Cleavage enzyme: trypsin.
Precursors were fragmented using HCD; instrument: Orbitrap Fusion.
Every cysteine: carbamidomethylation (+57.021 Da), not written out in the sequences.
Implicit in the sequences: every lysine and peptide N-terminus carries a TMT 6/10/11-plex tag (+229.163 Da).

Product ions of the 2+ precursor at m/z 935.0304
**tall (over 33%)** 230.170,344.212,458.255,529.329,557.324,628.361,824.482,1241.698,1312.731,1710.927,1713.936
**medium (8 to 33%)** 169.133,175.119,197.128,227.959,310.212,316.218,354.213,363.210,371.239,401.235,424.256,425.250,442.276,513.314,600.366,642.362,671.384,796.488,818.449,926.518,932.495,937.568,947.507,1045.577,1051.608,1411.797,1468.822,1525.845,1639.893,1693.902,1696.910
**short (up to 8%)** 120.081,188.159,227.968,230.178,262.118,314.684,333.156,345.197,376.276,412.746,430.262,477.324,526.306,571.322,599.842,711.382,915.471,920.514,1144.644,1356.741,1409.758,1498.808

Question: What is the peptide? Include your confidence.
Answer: NGGVAPVLNFASAAPVR
Confidence in the match: 99%
Alternatives: none

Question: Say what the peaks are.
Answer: 175.119 -> y1, 371.239 -> y3, 442.276 -> y4, 513.314 -> y5, 671.384 -> y7, 818.449 -> y8, 932.495 -> y9, 1045.577 -> y10, 1144.644 -> y11, 1241.698 -> y12, 1312.731 -> y13, 1411.797 -> y14, 1468.822 -> y15, 1525.845 -> y16, 344.212 -> b1, 401.235 -> b2, 458.255 -> b3, 557.324 -> b4, 628.361 -> b5, 824.482 -> b7, 937.568 -> b8, 1051.608 -> b9, 1356.741 -> b12, 1498.808 -> b14, 354.213 -> y3-NH3, 425.250 -> y4-NH3, 915.471 -> y9-NH3, 1409.758 -> b13-H2O, 316.218 -> a1, 430.262 -> a3, 529.329 -> a4, 600.366 -> a5, 796.488 -> a7, 926.518 -> precursor-NH3²⁺, 169.133 -> int PV-CO, 197.128 -> int PV, 262.118 -> int NF, 310.212 -> int PVL, 333.156 -> int NFA, 424.256 -> int PVLN, 571.322 -> int PVLNF, 642.362 -> int PVLNFA, 120.081 -> immonium F, 230.170 -> intact tag

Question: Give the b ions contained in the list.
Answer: b1, b2, b3, b4, b5, b7, b8, b9, b12 and b14.